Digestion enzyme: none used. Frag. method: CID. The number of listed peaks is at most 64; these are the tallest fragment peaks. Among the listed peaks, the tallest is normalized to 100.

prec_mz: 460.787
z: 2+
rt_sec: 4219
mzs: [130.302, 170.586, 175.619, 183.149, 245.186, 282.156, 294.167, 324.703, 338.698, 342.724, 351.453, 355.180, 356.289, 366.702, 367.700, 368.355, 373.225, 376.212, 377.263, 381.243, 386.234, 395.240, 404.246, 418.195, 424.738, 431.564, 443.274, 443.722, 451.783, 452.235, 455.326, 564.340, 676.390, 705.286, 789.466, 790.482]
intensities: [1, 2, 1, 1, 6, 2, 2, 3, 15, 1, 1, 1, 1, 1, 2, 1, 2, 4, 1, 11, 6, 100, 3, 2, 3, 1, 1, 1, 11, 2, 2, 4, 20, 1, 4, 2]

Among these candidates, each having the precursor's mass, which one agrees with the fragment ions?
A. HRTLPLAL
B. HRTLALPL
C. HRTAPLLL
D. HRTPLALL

HRTAPLLL, labeled C.

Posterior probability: 95%
Fragment annotation: 245.186 (y2 +LL); 455.326 (y4 +PL); 294.167 (b2 +HR); 282.156 (b5^2 +TAP); 676.390 (b6 +L); 338.698 (b6^2); 789.466 (b7 +L); 395.240 (b7^2); 386.234 (b7-18^2); 451.783 (p-18^2)